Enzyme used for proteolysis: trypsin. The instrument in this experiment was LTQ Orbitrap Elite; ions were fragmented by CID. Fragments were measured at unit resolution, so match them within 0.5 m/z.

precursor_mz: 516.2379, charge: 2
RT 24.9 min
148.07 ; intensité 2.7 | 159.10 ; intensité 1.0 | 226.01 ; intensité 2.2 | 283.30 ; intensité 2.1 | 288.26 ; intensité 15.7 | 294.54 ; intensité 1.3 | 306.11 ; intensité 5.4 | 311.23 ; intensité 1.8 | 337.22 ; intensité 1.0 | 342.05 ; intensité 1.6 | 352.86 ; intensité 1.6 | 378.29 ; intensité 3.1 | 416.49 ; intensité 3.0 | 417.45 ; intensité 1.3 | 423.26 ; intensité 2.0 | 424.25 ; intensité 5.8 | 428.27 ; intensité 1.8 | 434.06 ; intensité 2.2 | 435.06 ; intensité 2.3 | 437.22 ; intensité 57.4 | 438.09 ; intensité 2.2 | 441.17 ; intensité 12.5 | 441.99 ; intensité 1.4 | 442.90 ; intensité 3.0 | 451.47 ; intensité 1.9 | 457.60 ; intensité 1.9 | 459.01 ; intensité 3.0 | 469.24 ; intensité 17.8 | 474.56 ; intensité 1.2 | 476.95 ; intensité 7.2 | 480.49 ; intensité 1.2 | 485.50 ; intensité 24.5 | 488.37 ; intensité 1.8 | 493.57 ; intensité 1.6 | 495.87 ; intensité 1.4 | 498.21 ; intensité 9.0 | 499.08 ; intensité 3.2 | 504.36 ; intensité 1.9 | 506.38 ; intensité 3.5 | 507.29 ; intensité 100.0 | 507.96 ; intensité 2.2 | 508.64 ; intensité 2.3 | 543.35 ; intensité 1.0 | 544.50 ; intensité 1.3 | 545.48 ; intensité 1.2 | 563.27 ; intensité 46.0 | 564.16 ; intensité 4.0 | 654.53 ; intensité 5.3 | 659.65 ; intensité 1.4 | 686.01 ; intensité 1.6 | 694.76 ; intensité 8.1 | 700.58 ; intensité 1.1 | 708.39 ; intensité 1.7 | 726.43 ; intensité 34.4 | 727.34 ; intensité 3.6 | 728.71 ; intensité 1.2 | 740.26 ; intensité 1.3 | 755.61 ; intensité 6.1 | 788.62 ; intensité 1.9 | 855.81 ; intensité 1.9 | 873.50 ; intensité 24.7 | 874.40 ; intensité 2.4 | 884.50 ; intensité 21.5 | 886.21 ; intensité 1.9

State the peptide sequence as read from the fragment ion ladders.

Precursor: m/z 516.2379; charge: 2+; neutral mass: 1030.461 Da.

Reading the y ions from the C-terminus, with water plus a proton (19.018) as the start:
y1 148.07: +129.05 = E
y3 378.29: +230.22 = a gap that may be D + D, or E + T, or M + V (this step gives no order)
y4 506.38: +128.09 = K/Q
y5 563.27: +56.89 = G
y6 726.43: +163.16 = Y
y7 873.50: +147.07 = F
From the last y ion up to MH+: 157.97 = a gap that may be A + S, or G + T (this step gives no order)

b ladder, read from the N-terminal end, beginning with a proton (1.007):
b ion 306.11: +305.10 = an unread stretch
b ion 469.24: +163.13 = Y
b ion 654.53: +185.29 = a gap that may be A + N, or G + K/Q (this step gives no order)
b ion 755.61: +101.08 = T
b ion 884.50: +128.89 = E
From the end of the b ladder to the whole peptide (MH+, less water): 128.96 = E

The steps fix <157.97>FYG(K/Q)TEE, where a mass stands for residues that they leave open.

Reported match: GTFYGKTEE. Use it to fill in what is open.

GT weighs 158.069, for the gap of 157.97.
Whole peptide: calculated 1030.461 Da, measured 1030.461.

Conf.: confident, 99%
Explained peaks: y1+ 148.07 | y3+ 378.29 | y4+ 506.38 | y5+ 563.27 | y6+ 726.43 | y7+ 873.50 | y7++ 437.22 | b3+ 306.11 | b4+ 469.24 | b6+ 654.53 | b7+ 755.61 | b8+ 884.50 | b3-H2O+ 288.26 | a4+ 441.17 | a5+ 498.21 | p-H2O++ 507.29 | y5+ M+1 564.16 | y6+ M+1 727.34 | y7+ M+1 874.40